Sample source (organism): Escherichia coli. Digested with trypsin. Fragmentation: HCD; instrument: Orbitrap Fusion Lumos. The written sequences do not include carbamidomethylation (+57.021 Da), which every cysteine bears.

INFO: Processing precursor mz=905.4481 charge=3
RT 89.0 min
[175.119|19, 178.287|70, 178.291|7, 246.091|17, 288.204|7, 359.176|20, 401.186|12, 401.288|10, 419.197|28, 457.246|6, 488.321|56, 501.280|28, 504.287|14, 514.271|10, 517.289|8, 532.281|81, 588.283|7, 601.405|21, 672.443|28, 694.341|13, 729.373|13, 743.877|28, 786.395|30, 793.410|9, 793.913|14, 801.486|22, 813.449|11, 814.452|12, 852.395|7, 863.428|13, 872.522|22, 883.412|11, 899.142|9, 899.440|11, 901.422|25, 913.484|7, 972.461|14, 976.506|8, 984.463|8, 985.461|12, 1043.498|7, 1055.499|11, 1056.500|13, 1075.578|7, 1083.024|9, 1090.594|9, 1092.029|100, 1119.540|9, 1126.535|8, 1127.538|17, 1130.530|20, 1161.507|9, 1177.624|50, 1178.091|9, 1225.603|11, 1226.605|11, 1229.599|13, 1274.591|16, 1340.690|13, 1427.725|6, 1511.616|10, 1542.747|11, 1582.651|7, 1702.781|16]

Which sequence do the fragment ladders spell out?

The precursor ion (m/z 905.4481, charge 3+) has a neutral mass of 2713.322 Da.

y-ion ladder, read starting at the C-terminus, from H2O plus a proton (19.018):
y1 175.119: +156.101 = R
y2 288.204: +113.085 = L/I
y3 401.288: +113.084 = L/I
y4 488.321: +87.033 = S
y5 601.405: +113.084 = L/I
y6 672.443: +71.038 = A
y7 801.486: +129.043 = E
y8 872.522: +71.036 = A
y? 1090.594: +218.072 = a gap that may be A + M(+15.99), or M + S (this step gives no order)
y? 1177.624: +87.030 = S
y? 1340.690: +163.066 = Y
y? 1427.725: +87.035 = S
y? 1542.747: +115.022 = D
y? 1702.781: +160.034 = C(+57.02)
Step from the final y ion to the whole peptide (MH+): 1011.55 = a gap that this step does not resolve

b series, read from the N-terminus, starting from a proton (1.007):
b? 419.197: +418.190 = a gap that this step does not resolve
b? 532.281: +113.084 = L/I
b? 913.484: +381.203 = a gap that this step does not resolve

Given the precursor mass, the b ion at 913.484 and the y ion at 1702.781 break bonds that are 99.07 apart: V

Result: <gap 418.190>L<gap 381.203>VCDSYS<gap 218.072>AEALSLLR, incomplete where a mass is shown. L stands for leucine or isoleucine, which have the same mass.

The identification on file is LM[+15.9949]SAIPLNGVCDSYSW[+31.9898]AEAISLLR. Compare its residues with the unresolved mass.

- LM[+15.9949]SA: calculated 418.189, observed 418.190
- PLNG: calculated 381.201, observed 381.203
- W[+31.9898]: calculated 218.069, observed 218.072
Peptide mass: 2713.309 Da (calculated).

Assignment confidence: highly likely
Peak assignments:
ion	m/z
y19^2+	1092.029
b5	532.281
y4	488.321
y10	1177.624
b4	419.197
y6	672.443
y15^2+	901.422
y7	801.486
y8	872.522
y5	601.405
y1	175.119
y14	1702.781
a5	504.287
y11	1340.690
b4-18	401.186
y13	1542.747
parent-18^3+	899.440
b5-18	514.271
y3	401.288
y9	1090.594
y19-18^2+	1083.024
b9	913.484
y18^2+	1043.498
y2	288.204
y12	1427.725